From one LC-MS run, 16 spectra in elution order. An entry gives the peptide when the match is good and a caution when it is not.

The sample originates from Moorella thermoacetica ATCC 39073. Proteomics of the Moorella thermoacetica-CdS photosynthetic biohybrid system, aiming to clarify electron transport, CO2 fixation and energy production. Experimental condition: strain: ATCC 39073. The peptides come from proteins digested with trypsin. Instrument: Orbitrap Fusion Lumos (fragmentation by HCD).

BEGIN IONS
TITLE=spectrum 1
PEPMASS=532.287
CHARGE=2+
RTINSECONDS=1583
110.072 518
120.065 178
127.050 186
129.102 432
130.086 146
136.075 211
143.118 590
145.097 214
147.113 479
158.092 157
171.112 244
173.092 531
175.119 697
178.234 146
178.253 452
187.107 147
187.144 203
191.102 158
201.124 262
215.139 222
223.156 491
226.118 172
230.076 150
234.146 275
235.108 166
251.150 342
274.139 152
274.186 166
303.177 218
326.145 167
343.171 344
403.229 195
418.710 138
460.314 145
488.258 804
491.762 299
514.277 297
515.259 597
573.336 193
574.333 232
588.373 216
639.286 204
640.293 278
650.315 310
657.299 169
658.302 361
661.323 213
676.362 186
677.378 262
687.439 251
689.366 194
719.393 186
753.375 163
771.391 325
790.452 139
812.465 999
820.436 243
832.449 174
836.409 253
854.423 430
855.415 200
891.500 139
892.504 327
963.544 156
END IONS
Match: unidentified

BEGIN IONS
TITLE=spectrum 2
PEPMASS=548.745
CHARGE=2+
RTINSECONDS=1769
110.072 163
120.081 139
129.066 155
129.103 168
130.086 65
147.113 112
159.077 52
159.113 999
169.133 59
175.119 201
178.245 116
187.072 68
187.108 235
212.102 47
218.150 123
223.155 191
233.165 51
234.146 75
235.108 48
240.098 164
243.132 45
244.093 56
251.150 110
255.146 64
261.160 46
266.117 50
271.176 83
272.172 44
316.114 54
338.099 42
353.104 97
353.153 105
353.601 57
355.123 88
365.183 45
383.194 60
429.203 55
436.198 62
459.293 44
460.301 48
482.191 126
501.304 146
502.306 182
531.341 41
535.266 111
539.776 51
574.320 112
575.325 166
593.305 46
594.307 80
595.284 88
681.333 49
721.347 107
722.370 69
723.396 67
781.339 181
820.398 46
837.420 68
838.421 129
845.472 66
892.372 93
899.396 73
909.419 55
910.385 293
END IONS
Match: GESTWVC[+57.0215]TR as its M+1 isotope [70%]
Fragment annotation: 175.119 y_1, 535.266 y_4, 721.347 y_5, 187.072 b_2, 436.198 y_3, 909.419 y_7, 159.077 a_2

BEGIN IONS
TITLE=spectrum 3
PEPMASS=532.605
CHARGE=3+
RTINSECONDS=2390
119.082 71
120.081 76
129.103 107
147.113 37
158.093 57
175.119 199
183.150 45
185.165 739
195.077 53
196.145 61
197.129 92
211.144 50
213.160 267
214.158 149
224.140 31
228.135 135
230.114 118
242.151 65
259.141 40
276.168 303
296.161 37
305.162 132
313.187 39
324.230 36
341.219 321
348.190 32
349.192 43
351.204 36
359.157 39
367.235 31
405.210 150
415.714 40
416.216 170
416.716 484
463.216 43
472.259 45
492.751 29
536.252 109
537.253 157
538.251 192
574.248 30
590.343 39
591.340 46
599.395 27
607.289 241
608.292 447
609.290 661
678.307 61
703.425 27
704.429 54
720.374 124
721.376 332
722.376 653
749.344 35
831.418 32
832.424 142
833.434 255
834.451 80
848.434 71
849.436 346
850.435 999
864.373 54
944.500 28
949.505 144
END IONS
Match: FKPIIMDASQDSNK as its M+2 isotope [90%]
Theoretical neutral mass: 1592.7868 Da
Fragment annotation: 129.103 y_1-H2O, 120.081 imm. F, 678.307 y_6, 864.373 y_8, 463.216 y_4, 147.113 y_1, 749.344 y_7, 348.190 y_3, 574.248 y_5-NH3, 599.395 b_5

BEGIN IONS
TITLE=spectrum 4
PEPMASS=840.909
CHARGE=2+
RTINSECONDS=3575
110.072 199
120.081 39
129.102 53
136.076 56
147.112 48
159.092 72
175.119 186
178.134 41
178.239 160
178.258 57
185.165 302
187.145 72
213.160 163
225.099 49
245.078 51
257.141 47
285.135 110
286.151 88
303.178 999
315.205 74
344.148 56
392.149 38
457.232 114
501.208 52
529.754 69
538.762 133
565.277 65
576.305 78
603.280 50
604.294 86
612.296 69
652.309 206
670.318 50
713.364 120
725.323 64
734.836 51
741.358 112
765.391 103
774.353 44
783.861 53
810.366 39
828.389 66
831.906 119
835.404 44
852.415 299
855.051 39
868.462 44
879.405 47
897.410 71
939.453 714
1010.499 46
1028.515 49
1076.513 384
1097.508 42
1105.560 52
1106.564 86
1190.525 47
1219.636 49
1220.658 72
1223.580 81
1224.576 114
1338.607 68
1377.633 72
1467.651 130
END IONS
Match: LVEDFHSSISFDQR as its M+1 isotope [99%]
Theoretical neutral mass: 1678.7951 Da
Fragment annotation: 303.178 y_2, 939.453 y_8, 1076.513 y_9, 185.165 a_2, 852.415 y_7, 652.309 y_5, 110.072 imm. H, 175.119 y_1, 213.160 b_2, 538.762 y_9++, 1467.651 y_12, 713.364 a_6, 457.232 b_4, 1224.576 y_10 M+1, 741.358 b_6, 285.135 int(FH), 765.391 y_6, 286.151 y_2-NH3, 604.294 b_5, 1223.580 y_10, 576.305 a_5, 1377.633 b_12, 897.410 b_8-H2O, 529.754 y_9-H2O++, 612.296 y_10++, 1338.607 y_11, 828.389 b_7, 565.277 y_4, 725.323 y_12-H2O++, 344.148 int(VED), 783.861 y_13++, 245.078 int(ED), 1028.515 b_9, 225.099 int(HS), 257.141 int(FH-CO), 1010.499 b_9-H2O, 835.404 y_7-NH3, 120.081 imm. F, 392.149 int(EDF)

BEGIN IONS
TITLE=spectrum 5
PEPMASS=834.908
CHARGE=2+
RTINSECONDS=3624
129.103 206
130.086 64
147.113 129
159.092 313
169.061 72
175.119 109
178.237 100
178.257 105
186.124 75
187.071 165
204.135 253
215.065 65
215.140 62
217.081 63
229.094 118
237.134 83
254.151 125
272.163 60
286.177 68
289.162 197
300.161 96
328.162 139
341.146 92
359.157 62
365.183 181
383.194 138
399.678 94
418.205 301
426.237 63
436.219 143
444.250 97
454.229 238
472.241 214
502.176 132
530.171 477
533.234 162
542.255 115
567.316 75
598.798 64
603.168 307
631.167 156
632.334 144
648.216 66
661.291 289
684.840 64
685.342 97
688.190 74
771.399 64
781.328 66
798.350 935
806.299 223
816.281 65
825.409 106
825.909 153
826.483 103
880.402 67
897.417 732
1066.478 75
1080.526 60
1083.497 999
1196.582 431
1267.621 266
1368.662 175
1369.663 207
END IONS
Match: EGITALWVHQDENR as its M+1 isotope [99%]
Theoretical neutral mass: 1666.8063 Da
Fragment annotation: 1083.497 y_8, 798.350 y_6, 897.417 y_7, 1196.582 y_9, 159.092 imm. W, 418.205 y_3, 661.291 y_5, 1267.621 y_10, 454.229 b_5-H2O, 472.241 b_5, 1369.663 y_11 M+1, 289.162 y_2, 1368.662 y_11, 187.071 b_2, 533.234 y_4, 825.909 precursor-H2O++ M+1, 383.194 b_4-H2O, 542.255 y_8++, 175.119 y_1, 825.409 precursor-H2O++, 685.342 y_11++ M+1, 237.134 int(VH), 567.316 b_6-H2O, 1066.478 y_8-NH3, 169.061 b_2-H2O, 286.177 int(ITA), 781.328 y_6-NH3, 771.399 b_7, 684.840 y_11++, 598.798 y_9++, 215.140 int(IT), 272.163 a_3

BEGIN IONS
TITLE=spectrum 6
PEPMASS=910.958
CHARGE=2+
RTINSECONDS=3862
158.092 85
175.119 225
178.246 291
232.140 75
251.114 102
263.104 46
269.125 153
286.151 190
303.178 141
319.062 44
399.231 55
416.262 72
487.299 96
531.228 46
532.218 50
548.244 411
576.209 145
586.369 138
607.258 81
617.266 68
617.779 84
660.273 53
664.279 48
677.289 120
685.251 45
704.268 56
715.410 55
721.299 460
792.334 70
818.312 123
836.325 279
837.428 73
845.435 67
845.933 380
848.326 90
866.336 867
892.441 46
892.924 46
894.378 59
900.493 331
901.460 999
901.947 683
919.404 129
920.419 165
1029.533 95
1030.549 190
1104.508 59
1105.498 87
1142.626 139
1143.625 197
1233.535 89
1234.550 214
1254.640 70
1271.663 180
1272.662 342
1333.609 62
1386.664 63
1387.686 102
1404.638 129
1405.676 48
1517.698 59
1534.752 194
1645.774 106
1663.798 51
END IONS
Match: ERFDELEGQEVALAGR as its M+2 isotope [99%]
Theoretical neutral mass: 1817.8908 Da
Fragment annotation: 548.244 b_4, 845.933 y_15++ M+1, 1272.662 y_12 M+1, 900.493 y_9, 175.119 y_1, 1143.625 y_11 M+1, 286.151 b_2, 1271.663 y_12, 269.125 b_2-NH3, 303.178 y_3, 1142.626 y_11, 586.369 y_6, 919.404 b_7, 677.289 b_5, 487.299 y_5, 1029.533 y_10, 1233.535 b_10, 158.092 y_1-NH3, 232.140 y_2, 416.262 y_4, 1254.640 y_12-NH3, 617.266 b_10++, 845.435 y_15++, 1104.508 b_9, 399.231 y_4-NH3, 715.410 y_7, 660.273 b_5-NH3, 531.228 b_4-NH3

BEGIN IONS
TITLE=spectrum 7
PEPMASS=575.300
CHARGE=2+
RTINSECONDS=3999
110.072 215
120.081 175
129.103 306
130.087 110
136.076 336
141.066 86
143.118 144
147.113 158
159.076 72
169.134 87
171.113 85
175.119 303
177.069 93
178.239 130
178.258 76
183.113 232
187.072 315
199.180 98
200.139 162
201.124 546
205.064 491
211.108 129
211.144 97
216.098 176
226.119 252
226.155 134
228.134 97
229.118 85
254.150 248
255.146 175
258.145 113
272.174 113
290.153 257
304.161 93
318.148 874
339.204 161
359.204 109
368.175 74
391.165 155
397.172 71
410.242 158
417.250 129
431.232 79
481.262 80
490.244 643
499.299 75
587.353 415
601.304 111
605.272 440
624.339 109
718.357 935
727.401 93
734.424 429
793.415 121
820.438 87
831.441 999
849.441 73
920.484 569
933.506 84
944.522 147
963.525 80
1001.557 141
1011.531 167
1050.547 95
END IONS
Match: M[+15.9949]GLILDMSPR as its M+1 isotope [90%]
Theoretical neutral mass: 1147.5730 Da
Fragment annotation: 831.441 y_7, 718.357 y_6, 318.148 b_3, 490.244 y_4, 201.124 int(LD-CO), 205.064 b_2, 605.272 y_5, 175.119 y_1, 290.153 a_3, 254.150 b_3-CH4SO, 255.146 y_2-NH3, 944.522 y_8, 143.118 int(GL-CO), 272.174 y_2, 359.204 y_3, 177.069 a_2, 141.066 b_2-CH4SO, 229.118 int(LD), 171.113 int(GL), 431.232 b_4

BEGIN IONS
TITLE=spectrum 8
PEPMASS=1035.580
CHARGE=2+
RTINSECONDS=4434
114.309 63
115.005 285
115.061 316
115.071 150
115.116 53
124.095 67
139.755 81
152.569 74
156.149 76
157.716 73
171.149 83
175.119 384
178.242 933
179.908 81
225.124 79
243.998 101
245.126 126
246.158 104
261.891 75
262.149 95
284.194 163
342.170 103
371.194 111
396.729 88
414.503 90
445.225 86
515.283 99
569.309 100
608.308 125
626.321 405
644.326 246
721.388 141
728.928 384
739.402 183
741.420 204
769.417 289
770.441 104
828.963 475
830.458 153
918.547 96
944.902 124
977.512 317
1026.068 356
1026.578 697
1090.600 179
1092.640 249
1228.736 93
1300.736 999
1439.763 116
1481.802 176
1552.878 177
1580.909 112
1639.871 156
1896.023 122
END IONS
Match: ILGEAERPLIFAGGGVQVSR as its M+1 isotope [99%]
Theoretical neutral mass: 2068.1429 Da
Fragment annotation: 1300.736 y_13, 1026.578 precursor-NH3++, 828.963 y_16++, 175.119 y_1, 728.928 y_14++, 1026.068 precursor-H2O++, 977.512 y_10, 769.417 b_7, 1092.640 b_10, 741.420 b_15++, 1090.600 y_11, 1552.878 a_16, 1481.802 b_15, 284.194 b_3, 1639.871 y_16-NH3, 830.458 y_9, 245.126 y_2-NH3, 1580.909 b_16, 371.194 int(LGEA), 262.149 y_2

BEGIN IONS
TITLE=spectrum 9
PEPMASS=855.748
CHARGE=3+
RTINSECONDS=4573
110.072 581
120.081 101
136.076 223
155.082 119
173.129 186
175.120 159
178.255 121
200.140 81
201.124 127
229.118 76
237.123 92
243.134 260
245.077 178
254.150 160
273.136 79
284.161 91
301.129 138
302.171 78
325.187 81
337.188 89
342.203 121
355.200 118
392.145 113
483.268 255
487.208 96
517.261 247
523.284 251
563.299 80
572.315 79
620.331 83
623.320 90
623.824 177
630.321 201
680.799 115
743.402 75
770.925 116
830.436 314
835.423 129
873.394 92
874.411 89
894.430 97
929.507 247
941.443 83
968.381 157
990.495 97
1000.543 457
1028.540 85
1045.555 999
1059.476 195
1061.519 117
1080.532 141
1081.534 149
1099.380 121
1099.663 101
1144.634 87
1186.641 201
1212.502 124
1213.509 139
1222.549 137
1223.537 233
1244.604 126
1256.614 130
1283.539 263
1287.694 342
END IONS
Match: DEFFYHEMIAHVPLNTHPNPR as its M+1 isotope [99%]
Theoretical neutral mass: 2563.2067 Da
Fragment annotation: 1045.555 y_9, 110.072 imm. H, 1283.539 b_10, 483.268 y_4, 523.284 y_9++, 136.076 imm. Y, 245.077 b_2, 175.120 y_1, 968.381 b_7, 1213.509 b_9 M+1, 835.423 y_7, 1212.502 b_9, 392.145 b_3, 120.081 imm. F, 1144.634 y_10, 1028.540 y_9-NH3, 620.331 y_5, 325.187 int(PLN), 563.299 int(PLNTH)

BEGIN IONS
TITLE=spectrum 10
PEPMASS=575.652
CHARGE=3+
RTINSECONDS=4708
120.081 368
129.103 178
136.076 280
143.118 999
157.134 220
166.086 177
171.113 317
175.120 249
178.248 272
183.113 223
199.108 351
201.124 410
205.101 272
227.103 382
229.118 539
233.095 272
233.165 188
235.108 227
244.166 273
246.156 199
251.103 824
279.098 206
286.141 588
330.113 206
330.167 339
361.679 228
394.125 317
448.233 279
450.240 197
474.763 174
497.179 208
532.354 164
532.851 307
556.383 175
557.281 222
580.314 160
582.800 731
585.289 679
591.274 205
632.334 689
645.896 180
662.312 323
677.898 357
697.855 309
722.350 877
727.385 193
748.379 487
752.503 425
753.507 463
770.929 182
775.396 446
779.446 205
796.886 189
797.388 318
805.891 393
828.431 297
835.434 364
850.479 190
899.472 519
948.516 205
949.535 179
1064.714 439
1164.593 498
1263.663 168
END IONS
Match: IPVNLQNAVIATEDAR as its M+1 isotope [90%]
Theoretical neutral mass: 1722.9264 Da
Fragment annotation: 775.396 y_7, 662.312 y_6, 175.120 y_1, 591.274 y_5, 779.446 b_7, 246.156 y_2, 850.479 b_8

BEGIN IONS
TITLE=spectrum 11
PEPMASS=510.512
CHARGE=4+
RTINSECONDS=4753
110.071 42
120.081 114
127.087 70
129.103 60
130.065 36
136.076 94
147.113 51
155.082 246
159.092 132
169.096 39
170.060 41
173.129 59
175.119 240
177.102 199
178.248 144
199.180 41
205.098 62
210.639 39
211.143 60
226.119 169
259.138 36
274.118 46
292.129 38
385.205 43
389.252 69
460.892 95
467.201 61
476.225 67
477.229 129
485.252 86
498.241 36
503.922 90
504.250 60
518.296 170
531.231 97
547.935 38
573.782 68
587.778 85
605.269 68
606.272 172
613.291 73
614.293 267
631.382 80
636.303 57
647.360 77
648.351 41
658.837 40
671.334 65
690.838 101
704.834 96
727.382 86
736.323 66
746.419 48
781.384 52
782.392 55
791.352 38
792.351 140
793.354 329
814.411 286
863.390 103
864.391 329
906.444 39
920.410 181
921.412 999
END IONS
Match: ANLVPVGEDQLPHIELTR plus a calcium ion in place of two protons (+37.947 Da), site not determined [40%]
Fragment annotation: 175.119 y_1, 518.296 y_4, 704.834 b_13++, 631.382 y_5, 389.252 y_3, 110.071 imm. H, 547.935 y_14+++, 259.138 y_2-NH3

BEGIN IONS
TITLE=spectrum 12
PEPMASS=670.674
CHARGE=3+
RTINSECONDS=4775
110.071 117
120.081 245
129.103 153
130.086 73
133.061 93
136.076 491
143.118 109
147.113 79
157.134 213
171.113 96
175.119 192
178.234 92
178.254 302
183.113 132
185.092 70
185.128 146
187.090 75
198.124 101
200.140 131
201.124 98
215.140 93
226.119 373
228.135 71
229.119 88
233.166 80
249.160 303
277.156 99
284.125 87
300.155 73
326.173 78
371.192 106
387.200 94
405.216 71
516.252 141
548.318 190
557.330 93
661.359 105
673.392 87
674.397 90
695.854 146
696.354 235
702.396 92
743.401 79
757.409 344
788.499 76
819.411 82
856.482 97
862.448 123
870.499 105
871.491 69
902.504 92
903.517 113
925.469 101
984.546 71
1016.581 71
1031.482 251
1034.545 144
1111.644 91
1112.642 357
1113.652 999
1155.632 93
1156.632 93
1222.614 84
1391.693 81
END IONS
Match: LYQVDPAGMGQFYHAALK as its M+1 isotope [90%]
Theoretical neutral mass: 2007.9877 Da
Fragment annotation: 136.076 imm. Y, 226.119 int(PAG), 249.160 a_2, 120.081 imm. F, 696.354 y_13++ M+1, 129.103 y_1-H2O, 695.854 y_13++, 1034.545 y_9, 110.071 imm. H, 277.156 b_2, 387.200 b_3-H2O, 702.396 y_6, 284.125 int(DPA), 1222.614 y_11, 147.113 y_1, 130.086 y_1-NH3, 405.216 b_3

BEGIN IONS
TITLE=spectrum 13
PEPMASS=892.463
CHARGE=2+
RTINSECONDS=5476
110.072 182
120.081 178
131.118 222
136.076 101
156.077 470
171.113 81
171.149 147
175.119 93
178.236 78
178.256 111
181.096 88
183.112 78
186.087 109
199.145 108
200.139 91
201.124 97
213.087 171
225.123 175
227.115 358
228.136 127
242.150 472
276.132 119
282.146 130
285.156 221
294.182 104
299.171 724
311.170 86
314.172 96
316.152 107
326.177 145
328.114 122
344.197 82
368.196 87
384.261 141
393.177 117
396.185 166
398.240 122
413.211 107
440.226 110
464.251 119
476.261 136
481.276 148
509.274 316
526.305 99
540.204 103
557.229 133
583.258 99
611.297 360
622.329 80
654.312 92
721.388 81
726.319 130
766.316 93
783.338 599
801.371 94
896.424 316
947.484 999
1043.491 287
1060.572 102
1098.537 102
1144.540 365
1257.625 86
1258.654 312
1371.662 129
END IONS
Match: VVDPDPTIPEVQEAFK [99%]
Theoretical neutral mass: 1782.9040 Da
Fragment annotation: 947.484 y_8, 120.081 imm. F, 171.149 a_2, 199.145 b_2, 294.182 y_2, 1060.572 y_9, 314.172 b_3, 721.388 y_6

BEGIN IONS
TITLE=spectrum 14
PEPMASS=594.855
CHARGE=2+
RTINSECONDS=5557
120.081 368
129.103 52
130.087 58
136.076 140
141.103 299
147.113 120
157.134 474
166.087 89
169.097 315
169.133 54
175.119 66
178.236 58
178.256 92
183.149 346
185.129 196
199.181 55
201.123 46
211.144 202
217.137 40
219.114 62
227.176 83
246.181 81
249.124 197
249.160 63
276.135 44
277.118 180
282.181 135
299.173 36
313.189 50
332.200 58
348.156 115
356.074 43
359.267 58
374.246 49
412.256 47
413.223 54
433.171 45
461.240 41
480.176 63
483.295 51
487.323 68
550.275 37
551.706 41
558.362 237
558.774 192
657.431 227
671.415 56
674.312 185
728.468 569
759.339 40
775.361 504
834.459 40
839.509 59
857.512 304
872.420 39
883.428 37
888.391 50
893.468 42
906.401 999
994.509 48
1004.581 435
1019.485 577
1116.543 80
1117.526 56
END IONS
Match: AIFQ[+0.9840]AVAQLVK [99%]
Theoretical neutral mass: 1187.6914 Da
Fragment annotation: 728.468 y_7, 157.134 a_2, 1004.581 y_9, 120.081 imm. F, 857.512 y_8, 558.362 y_5, 657.431 y_6, 185.129 b_2, 147.113 y_1, 348.156 int(FQ[+0.9840]A), 246.181 y_2, 487.323 y_4, 332.200 b_3, 359.267 y_3, 130.087 y_1-NH3, 129.103 y_1-H2O, 313.189 int(AQL), 412.256 int(VAQL), 461.240 b_4, 299.173 int(VAQ)

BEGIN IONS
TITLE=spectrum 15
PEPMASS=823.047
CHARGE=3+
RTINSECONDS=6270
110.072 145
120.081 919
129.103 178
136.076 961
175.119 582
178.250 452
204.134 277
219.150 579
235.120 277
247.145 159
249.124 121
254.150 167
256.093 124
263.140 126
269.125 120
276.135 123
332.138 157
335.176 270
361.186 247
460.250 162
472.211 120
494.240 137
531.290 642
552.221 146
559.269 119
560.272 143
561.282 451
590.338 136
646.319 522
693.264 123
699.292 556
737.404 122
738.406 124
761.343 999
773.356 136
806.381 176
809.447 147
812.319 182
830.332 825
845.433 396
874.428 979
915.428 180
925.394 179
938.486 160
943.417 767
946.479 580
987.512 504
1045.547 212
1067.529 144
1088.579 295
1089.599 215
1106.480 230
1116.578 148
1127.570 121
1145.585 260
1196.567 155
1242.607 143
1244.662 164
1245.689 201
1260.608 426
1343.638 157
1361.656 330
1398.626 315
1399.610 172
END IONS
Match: HPDMAFMLYTN[+0.9840]GTLIDDAVADR [90%]
Theoretical neutral mass: 2466.1195 Da
Fragment annotation: 761.343 y_7, 874.428 y_8, 136.076 imm. Y, 120.081 imm. F, 830.332 b_7, 943.417 b_8, 531.290 y_5, 175.119 y_1, 699.292 b_6, 646.319 y_6, 987.512 y_9, 1260.608 y_12, 1361.656 y_13, 235.120 b_2, 1145.585 y_11, 361.186 y_3, 1106.480 b_9, 812.319 b_7-H2O, 915.428 a_8, 460.250 y_4, 332.138 b_3-H2O, 1343.638 y_13-H2O, 552.221 b_5, 110.072 imm. H, 1242.607 y_12-H2O, 1127.570 y_11-H2O, 472.211 b_8++

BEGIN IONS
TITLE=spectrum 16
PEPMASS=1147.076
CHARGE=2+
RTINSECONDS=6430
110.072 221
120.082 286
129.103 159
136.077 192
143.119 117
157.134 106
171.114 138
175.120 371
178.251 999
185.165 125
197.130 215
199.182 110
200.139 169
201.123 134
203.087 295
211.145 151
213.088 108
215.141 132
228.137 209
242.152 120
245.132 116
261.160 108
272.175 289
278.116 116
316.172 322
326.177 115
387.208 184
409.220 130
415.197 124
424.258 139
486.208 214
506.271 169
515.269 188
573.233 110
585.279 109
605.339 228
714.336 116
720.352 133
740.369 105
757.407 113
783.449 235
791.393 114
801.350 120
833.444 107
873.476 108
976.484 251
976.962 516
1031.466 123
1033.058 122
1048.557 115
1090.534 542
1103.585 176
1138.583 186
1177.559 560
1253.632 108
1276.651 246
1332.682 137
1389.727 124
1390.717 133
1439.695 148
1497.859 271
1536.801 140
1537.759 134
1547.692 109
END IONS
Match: MAILAGAEFLVSPC[+57.0215]LDVEMVK [90%]
Theoretical neutral mass: 2292.1568 Da
Fragment annotation: 1177.559 y_10, 1090.534 y_9, 316.172 b_3, 203.087 b_2, 120.082 imm. F, 1276.651 y_11, 605.339 y_5, 486.208 int(PC[+57.0215]LD), 1138.583 precursor-NH3++, 506.271 y_4, 129.103 y_1-H2O, 1536.801 y_13, 720.352 y_6, 1389.727 y_12, 242.152 int(LAG), 757.407 b_8, 585.279 int(PC[+57.0215]LDV), 833.444 y_7